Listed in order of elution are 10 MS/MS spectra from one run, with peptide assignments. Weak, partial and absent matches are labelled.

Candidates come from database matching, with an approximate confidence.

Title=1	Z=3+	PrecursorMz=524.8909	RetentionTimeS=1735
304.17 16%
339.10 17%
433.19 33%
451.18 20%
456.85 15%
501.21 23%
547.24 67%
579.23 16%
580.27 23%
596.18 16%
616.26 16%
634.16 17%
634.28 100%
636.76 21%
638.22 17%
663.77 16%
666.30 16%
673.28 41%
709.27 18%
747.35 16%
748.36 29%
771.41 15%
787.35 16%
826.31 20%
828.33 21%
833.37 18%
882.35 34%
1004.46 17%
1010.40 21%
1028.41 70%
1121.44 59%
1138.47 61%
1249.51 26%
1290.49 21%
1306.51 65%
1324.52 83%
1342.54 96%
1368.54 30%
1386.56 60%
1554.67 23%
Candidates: {"SVTEQGAELSNEER with an aluminium ion in place of three protons (+23.958 Da) (unlocalised)": "40%"}
Explained peaks:
* 634.28 = y5
* 1028.41 = y9
* 547.24 = y4
* 1138.47 = y10-H2O
* 1386.56 = y12
* 882.35 = y7-H2O
* 433.19 = y3
* 1368.54 = y12-H2O
* 1010.40 = y9-H2O
* 826.31 = b8
* 747.35 = y6
* 616.26 = y5-H2O

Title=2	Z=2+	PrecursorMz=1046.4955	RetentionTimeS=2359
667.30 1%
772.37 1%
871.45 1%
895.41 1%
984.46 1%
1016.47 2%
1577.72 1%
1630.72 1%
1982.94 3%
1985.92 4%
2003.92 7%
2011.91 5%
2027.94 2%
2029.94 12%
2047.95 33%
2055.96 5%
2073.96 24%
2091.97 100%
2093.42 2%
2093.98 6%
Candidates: {"SAELNKEVSTNTAM(ox)IQTSK and an aluminium ion in place of three protons (+23.958 Da), position not fixed by the fragments": "40%"}
Explained peaks:
* 2091.97 = precursor
* 895.41 = b8
* 1577.72 = y14

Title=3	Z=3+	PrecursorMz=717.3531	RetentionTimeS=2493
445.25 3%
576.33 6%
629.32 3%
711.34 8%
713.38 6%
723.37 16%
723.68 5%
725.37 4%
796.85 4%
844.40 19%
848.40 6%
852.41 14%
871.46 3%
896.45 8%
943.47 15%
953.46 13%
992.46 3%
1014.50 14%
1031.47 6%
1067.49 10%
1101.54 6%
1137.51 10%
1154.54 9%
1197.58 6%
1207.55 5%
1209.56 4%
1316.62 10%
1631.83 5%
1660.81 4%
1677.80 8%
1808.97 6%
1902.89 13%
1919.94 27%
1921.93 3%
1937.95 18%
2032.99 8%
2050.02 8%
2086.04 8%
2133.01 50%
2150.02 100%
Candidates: no reliable match

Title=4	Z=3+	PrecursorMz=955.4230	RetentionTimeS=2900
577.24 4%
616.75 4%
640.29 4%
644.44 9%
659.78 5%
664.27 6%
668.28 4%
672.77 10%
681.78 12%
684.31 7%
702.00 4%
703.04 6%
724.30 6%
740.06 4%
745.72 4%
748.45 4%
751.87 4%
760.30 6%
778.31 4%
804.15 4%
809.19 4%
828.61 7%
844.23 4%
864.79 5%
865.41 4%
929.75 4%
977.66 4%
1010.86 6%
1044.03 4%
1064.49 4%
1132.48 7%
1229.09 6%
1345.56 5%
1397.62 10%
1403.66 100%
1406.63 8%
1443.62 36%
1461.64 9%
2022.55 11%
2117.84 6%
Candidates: {"W(diox)MQVSNPEAGETVPGGQAQTGASTESGR": "20%", "WM(diox)QVSNPEAGETVPGGQAQTGASTESGR": "20%"}
These differ only in where the modification sits.
Explained peaks (first sequence):
* 1403.66 = y15
* 1443.62 = b13-H2O
* 1461.64 = b13
* 1132.48 = b10
* 664.27 = b5
* 760.30 = b6-H2O
* 1345.56 = b12-NH3
* 865.41 = y9
* 577.24 = b4
* 1064.49 = y11
* 778.31 = b6
* 751.87 = y16²⁺

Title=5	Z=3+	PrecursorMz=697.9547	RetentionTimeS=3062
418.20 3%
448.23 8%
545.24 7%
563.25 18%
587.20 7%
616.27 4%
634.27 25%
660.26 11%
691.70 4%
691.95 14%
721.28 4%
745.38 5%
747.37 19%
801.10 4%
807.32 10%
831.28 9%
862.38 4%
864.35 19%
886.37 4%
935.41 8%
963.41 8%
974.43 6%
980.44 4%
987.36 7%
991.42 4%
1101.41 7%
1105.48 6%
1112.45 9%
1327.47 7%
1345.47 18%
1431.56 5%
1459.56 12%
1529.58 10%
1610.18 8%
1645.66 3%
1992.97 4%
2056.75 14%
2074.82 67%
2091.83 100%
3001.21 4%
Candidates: unidentified

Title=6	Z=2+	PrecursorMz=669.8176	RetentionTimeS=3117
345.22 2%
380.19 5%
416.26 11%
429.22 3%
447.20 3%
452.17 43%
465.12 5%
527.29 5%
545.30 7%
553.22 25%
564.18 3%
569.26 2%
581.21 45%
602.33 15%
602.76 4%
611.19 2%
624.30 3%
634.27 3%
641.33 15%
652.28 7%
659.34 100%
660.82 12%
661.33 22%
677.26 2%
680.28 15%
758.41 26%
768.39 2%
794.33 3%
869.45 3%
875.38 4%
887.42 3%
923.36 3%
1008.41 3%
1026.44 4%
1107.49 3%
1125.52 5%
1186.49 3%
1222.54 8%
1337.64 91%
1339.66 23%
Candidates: {"VNVDEVGGEALGR, carrying an aluminium ion in place of three protons (+23.958 Da) at an undetermined site": "90%"}
Explained peaks:
* 659.34 = y7
* 581.21 = b5
* 758.41 = y8
* 553.22 = a5
* 602.33 = y6
* 641.33 = y7-H2O
* 680.28 = b6
* 660.82 = precursor-H2O²⁺
* 416.26 = y4
* 1222.54 = y12-NH3
* 545.30 = y5
* 527.29 = y5-H2O
* 1125.52 = y11
* 1026.44 = y10
* 1107.49 = b11
* 923.36 = b9
* 794.33 = b8
* 564.18 = b5-NH3
* 1008.41 = y10-H2O
* 447.20 = y9-H2O²⁺
* 345.22 = y3

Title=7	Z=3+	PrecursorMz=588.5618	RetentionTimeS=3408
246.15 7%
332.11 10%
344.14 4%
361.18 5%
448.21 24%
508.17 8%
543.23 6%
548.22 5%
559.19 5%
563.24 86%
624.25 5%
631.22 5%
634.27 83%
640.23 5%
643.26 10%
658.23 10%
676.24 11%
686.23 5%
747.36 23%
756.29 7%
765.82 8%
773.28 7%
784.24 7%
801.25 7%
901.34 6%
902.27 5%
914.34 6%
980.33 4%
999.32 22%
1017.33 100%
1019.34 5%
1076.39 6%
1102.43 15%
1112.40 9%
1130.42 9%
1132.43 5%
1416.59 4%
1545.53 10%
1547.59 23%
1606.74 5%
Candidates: {"SEDFGVNEDLADSDAR with an aluminium ion in place of three protons (+23.958 Da); the site is not settled": "90%"}
Explained peaks:
* 1017.33 = b9
* 563.24 = y5
* 634.27 = y6
* 448.21 = y4
* 1547.59 = y14
* 747.36 = y7
* 999.32 = b9-H2O
* 1102.43 = a10
* 643.26 = y12²⁺
* 332.11 = b3
* 1130.42 = b10
* 1112.40 = b10-H2O
* 246.15 = y2
* 361.18 = y3

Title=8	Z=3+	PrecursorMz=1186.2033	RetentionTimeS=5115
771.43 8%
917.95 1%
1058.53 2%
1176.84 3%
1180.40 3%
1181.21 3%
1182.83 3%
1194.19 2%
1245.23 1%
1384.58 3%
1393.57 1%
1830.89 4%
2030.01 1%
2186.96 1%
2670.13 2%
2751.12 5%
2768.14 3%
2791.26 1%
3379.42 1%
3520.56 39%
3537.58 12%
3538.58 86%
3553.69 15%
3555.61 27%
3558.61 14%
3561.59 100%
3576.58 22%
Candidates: {"NHEEEMKEFSNQVVGQVNVEM(ox)DATPGIDLTR plus an aluminium ion in place of three protons (+23.958 Da), site not determined": "35%", "NHEEEM(ox)KEFSNQVVGQVNVEMDATPGIDLTR, carrying an aluminium ion in place of three protons (+23.958 Da) at an undetermined site": "5%"}
These differ only in where the modification sits.
Explained peaks (first sequence):
* 771.43 = y7
* 1384.58 = b24-H2O²⁺
* 2768.14 = b24-H2O
* 1058.53 = y10
* 1393.57 = b24²⁺
* 2030.01 = y19

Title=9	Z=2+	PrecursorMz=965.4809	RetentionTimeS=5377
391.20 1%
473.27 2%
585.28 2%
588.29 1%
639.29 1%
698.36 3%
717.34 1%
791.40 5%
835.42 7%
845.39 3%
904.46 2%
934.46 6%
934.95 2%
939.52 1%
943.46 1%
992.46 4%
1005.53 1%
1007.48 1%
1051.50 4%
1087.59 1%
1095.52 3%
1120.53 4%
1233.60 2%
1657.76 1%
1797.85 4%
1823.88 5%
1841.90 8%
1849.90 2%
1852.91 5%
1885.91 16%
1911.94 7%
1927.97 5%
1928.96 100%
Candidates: unknown

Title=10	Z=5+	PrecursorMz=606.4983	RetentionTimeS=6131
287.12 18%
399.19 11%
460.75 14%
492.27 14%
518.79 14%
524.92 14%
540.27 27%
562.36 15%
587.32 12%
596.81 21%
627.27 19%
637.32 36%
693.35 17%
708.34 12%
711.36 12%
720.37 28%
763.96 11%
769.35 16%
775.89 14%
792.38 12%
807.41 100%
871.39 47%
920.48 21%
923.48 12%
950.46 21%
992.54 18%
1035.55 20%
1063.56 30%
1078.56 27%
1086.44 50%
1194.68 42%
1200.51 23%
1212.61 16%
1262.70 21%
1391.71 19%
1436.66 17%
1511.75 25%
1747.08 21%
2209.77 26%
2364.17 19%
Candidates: {"VADALTNAVAH(ox)VDDM(ox)PNALSALSDLHAHK": "20%", "VADALTNAVAHVDDM(ox)P(ox)NALSALSDLHAHK": "10%"}
These differ only in where the modification sits.
Explained peaks (first sequence):
* 807.41 = y7
* 720.37 = y6
* 540.27 = b11²⁺
* 1078.56 = y10
* 1262.70 = y12
* 920.48 = y8
* 769.35 = b15-H2O²⁺
* 460.75 = y8²⁺
* 492.27 = y4
* 587.32 = y11-H2O²⁺

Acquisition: Sample origin: Homo sapiens. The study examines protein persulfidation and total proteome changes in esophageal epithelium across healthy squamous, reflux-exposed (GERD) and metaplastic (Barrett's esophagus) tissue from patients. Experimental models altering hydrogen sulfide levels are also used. Sample details: material: esophageal biopsy. Protein cleavage by trypsin. The measurements were made on timsTOF Pro 2.